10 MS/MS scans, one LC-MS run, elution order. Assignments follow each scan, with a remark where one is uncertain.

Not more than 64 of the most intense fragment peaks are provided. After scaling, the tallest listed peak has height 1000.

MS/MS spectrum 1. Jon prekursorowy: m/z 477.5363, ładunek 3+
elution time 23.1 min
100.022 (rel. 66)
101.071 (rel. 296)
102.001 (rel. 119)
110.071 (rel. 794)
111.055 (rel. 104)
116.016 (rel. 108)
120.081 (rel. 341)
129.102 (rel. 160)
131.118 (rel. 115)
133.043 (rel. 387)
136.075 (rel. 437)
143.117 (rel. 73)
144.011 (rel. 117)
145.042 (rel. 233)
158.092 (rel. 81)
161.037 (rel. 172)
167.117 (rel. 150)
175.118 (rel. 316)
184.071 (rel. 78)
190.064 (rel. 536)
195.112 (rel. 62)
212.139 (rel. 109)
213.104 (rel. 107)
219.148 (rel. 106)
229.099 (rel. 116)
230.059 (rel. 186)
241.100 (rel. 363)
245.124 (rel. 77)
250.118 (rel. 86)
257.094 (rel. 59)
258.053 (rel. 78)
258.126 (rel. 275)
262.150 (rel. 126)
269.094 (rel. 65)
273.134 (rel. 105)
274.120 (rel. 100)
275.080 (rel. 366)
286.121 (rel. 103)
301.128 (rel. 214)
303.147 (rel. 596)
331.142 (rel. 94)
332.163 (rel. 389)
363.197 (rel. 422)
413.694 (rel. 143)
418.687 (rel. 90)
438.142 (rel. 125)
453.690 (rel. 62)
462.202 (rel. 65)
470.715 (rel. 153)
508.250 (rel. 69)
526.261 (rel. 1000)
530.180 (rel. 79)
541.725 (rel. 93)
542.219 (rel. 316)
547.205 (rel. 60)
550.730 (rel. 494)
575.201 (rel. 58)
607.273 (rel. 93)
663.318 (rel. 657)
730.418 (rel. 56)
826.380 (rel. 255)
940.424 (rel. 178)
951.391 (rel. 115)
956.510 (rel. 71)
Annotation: 175.12 (y1 +R); 262.15 (y2 +S); 363.20 (y3 +T); 526.26 (y4 +Y); 663.32 (y5 +H); 332.16 (y5++); 826.38 (y6 +Y); 413.69 (y6++); 940.42 (y7 +N); 470.72 (y7++); 550.73 (y8++ +C[+57.0215]); 607.27 (y9++ +L); 331.14 (b2 +[+57.0215]-C[+57.0215]L); 158.09 (y1-NH3); 245.12 (y2-NH3); 508.25 (y4-H2O); 462.20 (y7-NH3++); 541.73 (y8-H2O++); 542.22 (y8-NH3++); 190.06 (a1); 303.15 (a2); 273.13 (int YH-CO); 274.12 (int LC[+57.0215]); 275.08 (int C[+57.0215]N); 301.13 (int YH); 438.14 (int C[+57.0215]NY); 575.20 (int C[+57.0215]NYH); 110.07 (imm. H); 133.04 (imm. C(cam)); 136.08 (imm. Y)
Call: [+57.0215]-C[+57.0215]LC[+57.0215]NYHYTSR
Posterior probability: 70%
Other candidates: none

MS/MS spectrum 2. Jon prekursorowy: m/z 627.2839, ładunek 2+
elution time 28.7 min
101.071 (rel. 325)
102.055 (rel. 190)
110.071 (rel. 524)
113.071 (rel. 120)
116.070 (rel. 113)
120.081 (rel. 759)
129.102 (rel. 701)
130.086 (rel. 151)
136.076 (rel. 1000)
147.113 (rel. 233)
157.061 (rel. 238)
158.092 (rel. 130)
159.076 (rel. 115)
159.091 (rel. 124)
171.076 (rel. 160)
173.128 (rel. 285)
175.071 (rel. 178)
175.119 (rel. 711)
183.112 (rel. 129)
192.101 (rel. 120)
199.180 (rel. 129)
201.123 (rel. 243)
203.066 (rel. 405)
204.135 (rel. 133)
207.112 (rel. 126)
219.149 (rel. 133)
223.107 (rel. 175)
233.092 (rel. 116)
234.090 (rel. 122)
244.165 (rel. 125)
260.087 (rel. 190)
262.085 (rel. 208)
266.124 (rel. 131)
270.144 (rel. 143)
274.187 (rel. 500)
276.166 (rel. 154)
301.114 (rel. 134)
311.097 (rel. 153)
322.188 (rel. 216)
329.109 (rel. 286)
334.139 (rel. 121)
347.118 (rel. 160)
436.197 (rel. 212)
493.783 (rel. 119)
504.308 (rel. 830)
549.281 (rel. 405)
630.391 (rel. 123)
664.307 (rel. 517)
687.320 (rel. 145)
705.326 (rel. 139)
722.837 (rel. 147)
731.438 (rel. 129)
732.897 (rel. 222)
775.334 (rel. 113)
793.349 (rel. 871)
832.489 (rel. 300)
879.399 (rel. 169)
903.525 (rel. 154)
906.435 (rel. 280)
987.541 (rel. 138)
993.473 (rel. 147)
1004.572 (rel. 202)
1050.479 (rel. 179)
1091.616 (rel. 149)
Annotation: 175.12 (y1 +R); 276.17 (y2 +T); 436.20 (y3 +C[+57.0215]); 549.28 (y4 +I); 664.31 (y5 +D); 793.35 (y6 +E); 906.44 (y7 +I); 993.47 (y8 +S); 1050.48 (y9 +G); 203.07 (b2 +SD); 260.09 (b3 +G); 347.12 (b4 +S); 158.09 (y1-NH3); 775.33 (y6-H2O); 329.11 (b4-H2O); 175.07 (a2); 102.06 (imm. E)
Call: SDGSIEDIC[+57.0215]TR with an M+1 precursor
Posterior probability: 90%
Other candidates: none
Modified residues: carbamidomethylation on C9
Formula: C48H81N15O22S
Residues the ladder does not order: S1-D2

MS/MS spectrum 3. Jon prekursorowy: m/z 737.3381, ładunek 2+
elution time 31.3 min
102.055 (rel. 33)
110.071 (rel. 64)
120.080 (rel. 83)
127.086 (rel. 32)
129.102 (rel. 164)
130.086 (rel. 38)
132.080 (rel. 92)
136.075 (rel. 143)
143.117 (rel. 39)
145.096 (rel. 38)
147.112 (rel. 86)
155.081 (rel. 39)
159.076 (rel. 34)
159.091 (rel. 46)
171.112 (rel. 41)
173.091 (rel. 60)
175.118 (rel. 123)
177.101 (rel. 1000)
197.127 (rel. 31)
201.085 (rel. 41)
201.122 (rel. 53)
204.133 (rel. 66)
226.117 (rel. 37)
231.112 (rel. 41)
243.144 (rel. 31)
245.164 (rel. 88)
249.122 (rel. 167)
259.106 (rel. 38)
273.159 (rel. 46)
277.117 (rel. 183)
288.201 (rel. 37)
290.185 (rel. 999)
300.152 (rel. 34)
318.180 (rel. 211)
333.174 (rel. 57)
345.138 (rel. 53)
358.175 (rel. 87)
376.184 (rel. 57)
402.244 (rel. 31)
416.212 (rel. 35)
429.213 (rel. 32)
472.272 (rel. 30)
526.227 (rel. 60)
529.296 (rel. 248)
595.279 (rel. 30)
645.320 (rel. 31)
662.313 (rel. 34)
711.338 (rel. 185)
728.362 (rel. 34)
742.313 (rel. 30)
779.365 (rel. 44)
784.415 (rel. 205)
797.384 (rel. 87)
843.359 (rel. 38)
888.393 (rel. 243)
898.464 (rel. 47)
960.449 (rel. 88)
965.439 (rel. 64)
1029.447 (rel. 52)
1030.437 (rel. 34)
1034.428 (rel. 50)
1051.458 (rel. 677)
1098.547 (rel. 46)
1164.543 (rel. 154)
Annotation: 147.11 (y1 +K); 204.13 (y2 +G); 595.28 (y5 +NNY); 742.31 (y6 +M[+15.9949]); 843.36 (y7 +T); 1029.45 (y8 +W); 173.09 (b2 +AT); 345.14 (b4 +DG); 129.10 (y1-H2O); 130.09 (y1-NH3); 779.37 (y7-CH4SO); 965.44 (y8-CH4SO); 155.08 (b2-H2O); 145.10 (a2); 136.08 (imm. Y); 159.09 (imm. W)
Call: ATDGVWTM[+15.9949]NNYGK with an M+1 precursor
Posterior probability: 85%
Other candidates: none
Modified residues: oxidation on M8
Formula: C63H93N17O22S
Residues the ladder does not order: A1-T2, D3-G4, N9-Y11

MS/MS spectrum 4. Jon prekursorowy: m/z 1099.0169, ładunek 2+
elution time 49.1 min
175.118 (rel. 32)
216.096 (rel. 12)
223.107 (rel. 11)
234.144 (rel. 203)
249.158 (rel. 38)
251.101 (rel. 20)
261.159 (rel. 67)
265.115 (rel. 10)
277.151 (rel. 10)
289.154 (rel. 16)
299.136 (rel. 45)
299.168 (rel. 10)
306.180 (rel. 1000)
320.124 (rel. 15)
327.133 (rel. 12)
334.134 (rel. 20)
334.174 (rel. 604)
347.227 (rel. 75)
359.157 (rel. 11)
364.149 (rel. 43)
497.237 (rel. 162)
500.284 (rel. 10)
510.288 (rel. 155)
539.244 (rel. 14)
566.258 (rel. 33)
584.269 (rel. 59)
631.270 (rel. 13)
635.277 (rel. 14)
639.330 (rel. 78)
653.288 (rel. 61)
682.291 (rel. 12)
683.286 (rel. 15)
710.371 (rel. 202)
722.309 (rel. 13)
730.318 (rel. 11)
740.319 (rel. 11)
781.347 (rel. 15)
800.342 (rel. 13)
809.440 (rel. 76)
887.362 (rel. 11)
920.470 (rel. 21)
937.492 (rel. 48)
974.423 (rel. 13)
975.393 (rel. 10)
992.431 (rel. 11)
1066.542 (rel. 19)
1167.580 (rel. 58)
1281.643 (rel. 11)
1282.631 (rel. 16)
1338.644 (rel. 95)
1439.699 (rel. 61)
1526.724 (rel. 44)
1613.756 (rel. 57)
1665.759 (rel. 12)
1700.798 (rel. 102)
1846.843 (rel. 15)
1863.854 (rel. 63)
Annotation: 234.14 (y2 +SK); 347.23 (y3 +I); 510.29 (y4 +Y); 639.33 (y5 +E); 710.37 (y6 +A); 809.44 (y7 +V); 937.49 (y8 +Q); 1066.54 (y9 +E); 1167.58 (y10 +T); 1338.64 (y12 +GN); 1439.70 (y13 +T); 1526.72 (y14 +S); 1613.76 (y15 +S); 1700.80 (y16 +S); 1863.85 (y17 +Y); 334.17 (b2 +[+57.0215]-IY); 497.24 (b3 +Y); 584.27 (b4 +S); 920.47 (y8-NH3); 1846.84 (y17-NH3); 566.26 (b4-H2O); 653.29 (b5-H2O); 740.32 (b6-H2O); 306.18 (a2); 216.10 (int NT); 223.11 (int YS-CO); 249.16 (int YI-CO); 251.10 (int YS); 277.15 (int YI); 299.14 (int YY-CO); 299.17 (int QVA); 327.13 (int YY); 359.16 (int TEQ); 364.15 (int AEY)
Call: [+57.0215]-IYYSSSTGNTEQVAEYISK
Posterior probability: 70%
Other candidates: none

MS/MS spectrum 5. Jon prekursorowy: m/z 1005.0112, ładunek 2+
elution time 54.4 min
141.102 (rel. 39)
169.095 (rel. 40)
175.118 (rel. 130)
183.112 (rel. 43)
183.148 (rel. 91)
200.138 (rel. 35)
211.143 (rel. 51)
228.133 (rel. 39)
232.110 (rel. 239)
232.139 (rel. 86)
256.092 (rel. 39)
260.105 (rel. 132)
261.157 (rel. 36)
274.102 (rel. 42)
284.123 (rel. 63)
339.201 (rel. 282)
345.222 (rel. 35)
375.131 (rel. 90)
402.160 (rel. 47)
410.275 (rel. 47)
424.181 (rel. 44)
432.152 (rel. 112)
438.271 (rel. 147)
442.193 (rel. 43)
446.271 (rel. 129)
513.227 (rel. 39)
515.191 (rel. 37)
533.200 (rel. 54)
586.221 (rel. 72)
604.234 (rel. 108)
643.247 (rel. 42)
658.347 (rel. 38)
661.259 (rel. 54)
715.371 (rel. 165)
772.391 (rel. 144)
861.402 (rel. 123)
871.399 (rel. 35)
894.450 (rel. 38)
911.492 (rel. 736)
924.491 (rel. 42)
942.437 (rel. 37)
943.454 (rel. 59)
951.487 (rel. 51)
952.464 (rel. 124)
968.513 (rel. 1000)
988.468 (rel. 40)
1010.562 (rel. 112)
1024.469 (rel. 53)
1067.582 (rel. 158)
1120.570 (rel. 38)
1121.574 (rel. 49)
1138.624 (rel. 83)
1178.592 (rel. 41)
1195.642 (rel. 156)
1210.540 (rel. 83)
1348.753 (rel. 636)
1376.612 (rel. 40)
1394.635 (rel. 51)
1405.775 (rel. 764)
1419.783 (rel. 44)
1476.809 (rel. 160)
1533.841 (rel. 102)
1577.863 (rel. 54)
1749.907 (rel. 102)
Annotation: 175.12 (y1 +R); 232.14 (y2 +G); 345.22 (y3 +L); 446.27 (y4 +T); 715.37 (y6 +PD[+57.0215]); 772.39 (y7 +G); 968.51 (y9 +PV); 1067.58 (y10 +V); 1195.64 (y11 +Q); 1405.78 (y13 +PI); 1476.81 (y14 +A); 1533.84 (y15 +G); 1749.91 (y17 +DT); 260.11 (b2 +C[+57.0215]V); 375.13 (b3 +D); 533.20 (b5 +TG); 604.23 (b6 +A); 942.44 (b9 +PIQ); 951.49 (y9-NH3); 515.19 (b5-H2O); 586.22 (b6-H2O); 1024.47 (b10-NH3); 232.11 (a2); 141.10 (int AP-CO); 169.10 (int AP); 183.15 (int PI-CO); 200.14 (int QV-CO); 211.14 (int PI); 228.13 (int QV); 256.09 (int D[+57.0215]T-H2O); 274.10 (int D[+57.0215]T); 339.20 (int PIQ); 438.27 (int PIQV)
Call: C[+57.0215]VDTGAPIQVPVGPD[+57.0215]TLGR
Posterior probability: 65%
Other candidates: C[+57.0215]VD[+57.0215]TGAPIQVPVGPDTLGR (prob. 5%)
Too few site-determining ions to place the modification firmly.

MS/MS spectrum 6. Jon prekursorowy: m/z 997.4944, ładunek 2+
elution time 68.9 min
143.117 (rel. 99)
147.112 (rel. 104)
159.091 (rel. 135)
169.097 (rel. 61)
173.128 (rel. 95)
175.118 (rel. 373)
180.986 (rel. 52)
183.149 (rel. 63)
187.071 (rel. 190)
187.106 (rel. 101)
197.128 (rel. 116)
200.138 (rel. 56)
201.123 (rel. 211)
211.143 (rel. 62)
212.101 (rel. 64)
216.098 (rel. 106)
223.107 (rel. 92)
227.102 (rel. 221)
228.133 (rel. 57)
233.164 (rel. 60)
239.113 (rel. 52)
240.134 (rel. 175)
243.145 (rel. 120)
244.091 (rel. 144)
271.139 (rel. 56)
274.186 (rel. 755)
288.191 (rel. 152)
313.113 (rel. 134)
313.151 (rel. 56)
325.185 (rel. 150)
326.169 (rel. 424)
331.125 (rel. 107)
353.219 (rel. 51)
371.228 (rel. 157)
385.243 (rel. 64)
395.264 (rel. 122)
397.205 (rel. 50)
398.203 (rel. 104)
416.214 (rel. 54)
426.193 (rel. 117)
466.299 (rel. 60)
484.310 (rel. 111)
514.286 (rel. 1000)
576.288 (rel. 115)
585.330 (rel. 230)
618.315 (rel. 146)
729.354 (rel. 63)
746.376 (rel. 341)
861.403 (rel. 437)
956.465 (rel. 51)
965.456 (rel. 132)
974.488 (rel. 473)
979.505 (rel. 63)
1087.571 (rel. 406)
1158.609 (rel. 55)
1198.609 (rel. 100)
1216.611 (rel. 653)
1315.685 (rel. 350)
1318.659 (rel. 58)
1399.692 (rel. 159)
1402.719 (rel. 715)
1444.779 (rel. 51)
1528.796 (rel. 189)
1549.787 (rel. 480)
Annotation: 175.12 (y1 +R); 274.19 (y2 +V); 618.32 (y5 +TQD); 746.38 (y6 +Q); 861.40 (y7 +D); 974.49 (y8 +L); 1087.57 (y9 +L); 1216.61 (y10 +E); 1315.69 (y11 +V); 1402.72 (y12 +S); 1549.79 (y13 +F); 187.07 (b2 +GE); 244.09 (b3 +G); 331.13 (b4 +S); 729.35 (y6-NH3); 1198.61 (y10-H2O); 313.11 (b4-H2O); 426.19 (b5-H2O); 216.10 (a3); 169.10 (int SV-H2O); 173.13 (int SL-CO); 187.11 (int SV); 201.12 (int SL)
Call: GEGSLFSVELLDQTQDVR with an M+1 precursor
Posterior probability: 90%
Other candidates: none
Modified residues: none
Formula: C85H137N23O32
Residues the ladder does not order: G1-E2, T14-D16

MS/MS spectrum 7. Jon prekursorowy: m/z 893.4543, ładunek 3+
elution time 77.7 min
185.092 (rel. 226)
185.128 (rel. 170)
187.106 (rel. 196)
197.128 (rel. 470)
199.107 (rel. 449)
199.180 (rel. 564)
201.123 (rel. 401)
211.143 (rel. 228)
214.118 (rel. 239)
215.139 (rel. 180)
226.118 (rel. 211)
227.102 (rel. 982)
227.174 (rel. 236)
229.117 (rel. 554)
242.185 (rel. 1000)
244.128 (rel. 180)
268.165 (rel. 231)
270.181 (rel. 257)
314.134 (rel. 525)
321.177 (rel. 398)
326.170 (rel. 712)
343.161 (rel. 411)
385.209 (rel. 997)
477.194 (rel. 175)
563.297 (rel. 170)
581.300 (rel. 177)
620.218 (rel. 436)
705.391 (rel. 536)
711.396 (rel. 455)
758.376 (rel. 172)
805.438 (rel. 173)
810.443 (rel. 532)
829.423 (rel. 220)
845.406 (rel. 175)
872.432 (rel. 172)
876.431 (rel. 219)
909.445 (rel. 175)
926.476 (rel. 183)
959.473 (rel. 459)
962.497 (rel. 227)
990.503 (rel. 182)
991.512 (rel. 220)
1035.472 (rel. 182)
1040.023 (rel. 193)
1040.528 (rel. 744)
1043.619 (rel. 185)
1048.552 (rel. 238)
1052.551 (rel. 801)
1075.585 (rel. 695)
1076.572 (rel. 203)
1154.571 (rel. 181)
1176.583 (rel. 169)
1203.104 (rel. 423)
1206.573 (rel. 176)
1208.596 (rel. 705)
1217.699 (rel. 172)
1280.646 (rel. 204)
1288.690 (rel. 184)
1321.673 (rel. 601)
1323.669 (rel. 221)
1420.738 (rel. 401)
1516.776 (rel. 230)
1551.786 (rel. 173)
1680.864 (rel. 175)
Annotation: 321.18 (y3 +SSK); 563.30 (y5 +EI); 805.44 (y7 +NK); 1048.55 (y10 +GSV); 1208.60 (y11 +C[+57.0215]); 1321.67 (y12 +L); 1420.74 (y13 +V); 1551.79 (y14 +M); 876.43 (y16++ +AE); 990.50 (y18++ +EV); 1040.02 (y19++ +V); 187.11 (b2 +VS); 926.48 (b9); 1280.65 (y24-H2O++); 581.30 (b6-H2O); 1040.53 (y19++ M+1)
Call: VSSPEVVEVAEMVLC[+57.0215]GSVNKEISSK with an M+1 precursor
Posterior probability: 99%
Other candidates: none
Modified residues: carbamidomethylation on C15
Formula: C113H193N29O41S2
Residues the ladder does not order: V1-S2, S3-V6, E8-V9, A10-E11, G16-V18, N19-K20, E21-I22, S23-K25

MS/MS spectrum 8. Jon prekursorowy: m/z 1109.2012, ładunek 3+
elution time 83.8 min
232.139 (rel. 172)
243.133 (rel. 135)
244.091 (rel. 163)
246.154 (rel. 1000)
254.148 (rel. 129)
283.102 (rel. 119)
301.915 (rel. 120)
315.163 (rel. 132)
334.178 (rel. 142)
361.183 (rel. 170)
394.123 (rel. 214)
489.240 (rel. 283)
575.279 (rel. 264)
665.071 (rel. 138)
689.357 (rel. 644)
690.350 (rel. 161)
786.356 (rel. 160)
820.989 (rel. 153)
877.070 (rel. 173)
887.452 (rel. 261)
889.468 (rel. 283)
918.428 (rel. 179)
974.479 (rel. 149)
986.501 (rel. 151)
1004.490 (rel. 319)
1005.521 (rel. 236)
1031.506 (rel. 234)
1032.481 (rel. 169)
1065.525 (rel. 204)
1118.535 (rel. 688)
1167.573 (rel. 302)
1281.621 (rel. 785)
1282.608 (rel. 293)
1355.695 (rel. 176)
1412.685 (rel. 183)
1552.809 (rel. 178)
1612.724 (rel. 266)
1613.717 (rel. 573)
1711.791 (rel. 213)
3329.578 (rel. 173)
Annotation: 246.15 (y2 +AR); 361.18 (y3 +D); 489.24 (y4 +Q); 689.36 (y6 +SL); 889.47 (y8 +SL); 1118.54 (y10 +ND); 1281.62 (y11 +Y); 1612.72 (y14 +DSE); 1711.79 (y15 +V); 1004.49 (b11); 1167.57 (b12 +Y); 986.50 (b11-H2O); 244.09 (int QD); 334.18 (int IYG); 1613.72 (y14 M+1)
Call: VPFALSGSGSTYIYGLVDSEYNDSLSLQDAR with an M+1 precursor
Posterior probability: 90%
Other candidates: none
Modified residues: none
Formula: C147H222N36O52
Residues the ladder does not order: V1-T11, I13-L16, D18-E20, N22-D23, S24-L25, S26-L27, A30-R31

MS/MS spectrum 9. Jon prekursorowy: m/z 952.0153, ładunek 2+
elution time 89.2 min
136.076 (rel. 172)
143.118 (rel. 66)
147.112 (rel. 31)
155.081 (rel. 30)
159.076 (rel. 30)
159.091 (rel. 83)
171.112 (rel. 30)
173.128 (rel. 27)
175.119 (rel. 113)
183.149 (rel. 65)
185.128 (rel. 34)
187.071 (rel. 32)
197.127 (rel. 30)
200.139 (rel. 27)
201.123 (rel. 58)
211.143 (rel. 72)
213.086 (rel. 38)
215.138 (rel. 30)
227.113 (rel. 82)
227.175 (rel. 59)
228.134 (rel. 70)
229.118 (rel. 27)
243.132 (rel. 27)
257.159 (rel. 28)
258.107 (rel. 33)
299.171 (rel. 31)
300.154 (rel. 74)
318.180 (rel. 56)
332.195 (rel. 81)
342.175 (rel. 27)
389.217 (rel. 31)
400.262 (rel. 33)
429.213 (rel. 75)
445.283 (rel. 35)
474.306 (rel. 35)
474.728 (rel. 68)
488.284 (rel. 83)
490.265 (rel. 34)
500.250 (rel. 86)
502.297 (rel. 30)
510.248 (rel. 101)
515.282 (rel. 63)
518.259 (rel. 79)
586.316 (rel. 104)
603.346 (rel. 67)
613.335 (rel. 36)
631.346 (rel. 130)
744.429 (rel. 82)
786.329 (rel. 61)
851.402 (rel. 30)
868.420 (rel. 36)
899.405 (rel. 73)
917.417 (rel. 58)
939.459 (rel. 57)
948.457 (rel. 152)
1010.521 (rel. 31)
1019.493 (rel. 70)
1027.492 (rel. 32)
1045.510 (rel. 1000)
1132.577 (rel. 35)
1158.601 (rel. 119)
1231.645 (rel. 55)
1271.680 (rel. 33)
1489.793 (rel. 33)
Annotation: 147.11 (y1 +K); 851.40 (y7); 948.46 (y8 +P); 474.73 (y8++); 1045.51 (y9 +P); 1158.60 (y10 +I); 1271.68 (y11 +L); 187.07 (b2 +EG); 300.15 (b3 +L); 518.26 (b5 +FA); 631.35 (b6 +L); 744.43 (b7 +L); 1027.49 (y9-H2O); 429.21 (b4-H2O); 500.25 (b5-H2O); 613.34 (b6-H2O); 159.08 (a2); 490.27 (a5); 603.35 (a6); 143.12 (int GL-CO); 171.11 (int GL); 183.15 (int IP-CO); 185.13 (int AL); 197.13 (int TL-H2O); 211.14 (int IP); 215.14 (int TL); 227.18 (int LL); 318.18 (int GLF); 332.20 (int LFA); 389.22 (int GLFA); 445.28 (int LFAL); 159.09 (imm. W)
Call: EGLFALLIPPSGC[+57.0215]WTLK with an M+1 precursor
Posterior probability: 99%
Other candidates: none
Modified residues: carbamidomethylation on C13
Formula: C90H140N20O23S
Residues the ladder does not order: E1-G2, F4-A5, S11-L16

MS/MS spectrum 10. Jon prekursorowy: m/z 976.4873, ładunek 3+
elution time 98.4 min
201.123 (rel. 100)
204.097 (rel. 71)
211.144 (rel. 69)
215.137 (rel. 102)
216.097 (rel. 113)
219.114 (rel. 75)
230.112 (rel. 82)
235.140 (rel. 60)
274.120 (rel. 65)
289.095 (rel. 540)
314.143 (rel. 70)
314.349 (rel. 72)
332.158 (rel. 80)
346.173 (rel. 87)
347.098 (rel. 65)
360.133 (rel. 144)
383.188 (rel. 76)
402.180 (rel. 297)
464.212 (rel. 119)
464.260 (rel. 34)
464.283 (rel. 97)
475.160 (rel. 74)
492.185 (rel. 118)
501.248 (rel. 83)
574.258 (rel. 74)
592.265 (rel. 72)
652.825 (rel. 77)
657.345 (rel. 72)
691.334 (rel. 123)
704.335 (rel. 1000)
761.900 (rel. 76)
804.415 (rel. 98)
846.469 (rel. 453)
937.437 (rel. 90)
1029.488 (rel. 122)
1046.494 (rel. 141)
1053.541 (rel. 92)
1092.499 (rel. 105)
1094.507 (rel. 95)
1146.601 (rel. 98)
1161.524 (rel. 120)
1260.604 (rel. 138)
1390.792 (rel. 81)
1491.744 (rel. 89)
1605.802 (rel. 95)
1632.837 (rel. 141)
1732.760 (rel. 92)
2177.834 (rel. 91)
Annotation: 204.10 (y2 +AN); 332.16 (y3 +Q); 492.19 (y4 +C[+57.0215]); 1046.49 (y9); 1161.52 (y10 +D); 1260.60 (y11 +V); 464.21 (b4); 592.27 (b5 +Q); 691.33 (b6 +V); 804.42 (b7 +I); 1092.50 (b9 +C[+57.0215]Q); 314.14 (y3-H2O); 475.16 (y4-NH3); 1029.49 (y9-NH3); 574.26 (b5-H2O); 360.13 (int C[+57.0215]QA); 402.18 (int IC[+57.0215]Q); 501.25 (int QVIC[+57.0215])
Call: FTNTQVIC[+57.0215]QIVYSLVDGDRILC[+57.0215]QAN
Posterior probability: 90%
Other candidates: none
Modified residues: carbamidomethylation on C8 and carbamidomethylation on C22
Formula: C126H203N35O41S2
Residues the ladder does not order: F1-T4, C8-Q9, I10-L14, G17-L21, A24-N25

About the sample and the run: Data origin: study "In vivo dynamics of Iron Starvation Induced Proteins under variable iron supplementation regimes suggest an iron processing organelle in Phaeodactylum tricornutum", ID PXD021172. Material from Phaeodactylum tricornutum was analysed. The sample: material: cells. Peptides were generated by digestion with trypsin. The experiment used Q Exactive Plus as its mass spectrometer.